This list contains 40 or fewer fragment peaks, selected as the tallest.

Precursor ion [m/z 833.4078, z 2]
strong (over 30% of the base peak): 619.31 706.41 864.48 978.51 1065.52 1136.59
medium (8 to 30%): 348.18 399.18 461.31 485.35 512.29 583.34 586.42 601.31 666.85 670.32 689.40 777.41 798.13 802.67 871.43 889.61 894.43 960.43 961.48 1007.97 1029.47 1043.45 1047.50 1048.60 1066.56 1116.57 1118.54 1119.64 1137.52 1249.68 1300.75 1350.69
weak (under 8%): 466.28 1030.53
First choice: EWTLASNSASGTINSK
Assignment confidence: very strong, 99%
Alternative assignments: none in contention
Formula: C70H112N20O27
Calculated mass: 1664.8006 Da
Precursor mass error: +0.3 ppm
Protein: Trafficking protein particle complex subunit BET5 (BET5, Q03630)
Observed mass: 1664.801 Da
Labelled peaks: y3 348.18, b3-H2O 399.18, y4 461.31, b4-H2O 512.29, b5-H2O 583.34, b5 601.31, y6 619.31, y14-H2O++ 666.85, b6-H2O 670.32, y7-NH3 689.40, y7 706.41, y8 777.41, y9 864.48, b8-H2O 871.43, b9 960.43, y10-NH3 961.48, y10 978.51, b10-H2O 1029.47, b10 1047.50, y11-NH3 1048.60, y11 1065.52, y11 isotope 1066.56, y12-H2O 1118.54, y12-NH3 1119.64, y12 1136.59, y12 isotope 1137.52, y13 1249.68, y14 1350.69

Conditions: Organism: Saccharomyces cerevisiae. Recorded for this sample: material: cells; treatment: DSSO crosslinking 2.5 mM; extract: GFP-Trap pull-down. The protein sample was treated with trypsin for digestion. Data were collected with CID fragmentation on LTQ Orbitrap Velos. Fragment masses are of low resolution, good to about 0.5 m/z.